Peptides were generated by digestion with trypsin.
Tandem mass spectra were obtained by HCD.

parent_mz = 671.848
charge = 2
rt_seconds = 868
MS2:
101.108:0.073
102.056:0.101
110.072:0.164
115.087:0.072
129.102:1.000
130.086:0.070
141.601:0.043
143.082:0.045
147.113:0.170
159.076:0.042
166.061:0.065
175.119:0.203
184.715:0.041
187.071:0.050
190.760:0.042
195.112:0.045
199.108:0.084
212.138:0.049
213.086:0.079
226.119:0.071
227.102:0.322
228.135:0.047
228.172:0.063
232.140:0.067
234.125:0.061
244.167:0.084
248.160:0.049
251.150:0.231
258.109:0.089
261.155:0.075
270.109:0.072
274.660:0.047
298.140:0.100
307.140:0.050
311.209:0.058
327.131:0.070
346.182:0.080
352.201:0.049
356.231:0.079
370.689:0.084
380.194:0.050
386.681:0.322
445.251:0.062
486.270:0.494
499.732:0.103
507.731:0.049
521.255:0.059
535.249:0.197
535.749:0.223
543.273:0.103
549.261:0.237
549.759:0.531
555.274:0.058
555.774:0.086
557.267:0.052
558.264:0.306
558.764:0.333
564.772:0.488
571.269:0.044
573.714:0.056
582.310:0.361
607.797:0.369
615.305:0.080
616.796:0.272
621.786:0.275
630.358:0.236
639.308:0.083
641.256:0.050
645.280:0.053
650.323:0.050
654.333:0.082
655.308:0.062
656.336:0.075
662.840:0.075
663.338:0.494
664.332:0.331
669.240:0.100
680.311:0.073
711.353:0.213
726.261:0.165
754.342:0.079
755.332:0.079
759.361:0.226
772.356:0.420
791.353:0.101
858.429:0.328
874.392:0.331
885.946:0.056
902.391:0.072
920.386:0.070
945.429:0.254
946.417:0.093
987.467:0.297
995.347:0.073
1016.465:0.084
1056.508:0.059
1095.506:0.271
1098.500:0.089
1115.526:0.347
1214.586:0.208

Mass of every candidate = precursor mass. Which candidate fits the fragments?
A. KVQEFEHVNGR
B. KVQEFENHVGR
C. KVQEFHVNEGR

A, which is KVQEFEHVNGR. How many b and y ions does each candidate match? 14 for A, 12 for B and 11 for C.

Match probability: 0.99
Peak labels: a1 = 101.11, imm E = 102.06, imm H = 110.07, y1 = 175.12, b2 = 228.17, y2 = 232.14, y3 = 346.18, b3 = 356.23, y4 = 445.25, y9-H2O²⁺ = 549.26, y9-NH3²⁺ = 549.76, y9²⁺ = 558.26, y9²⁺ isotope = 558.76, y5 = 582.31, y10²⁺ = 607.80, b5-NH3 = 615.31, prec-H2O²⁺ = 662.84, prec-NH3²⁺ = 663.34, y6 = 711.35, y7 = 858.43, y8 = 987.47, y9-NH3 = 1098.50, y9 = 1115.53, y10 = 1214.59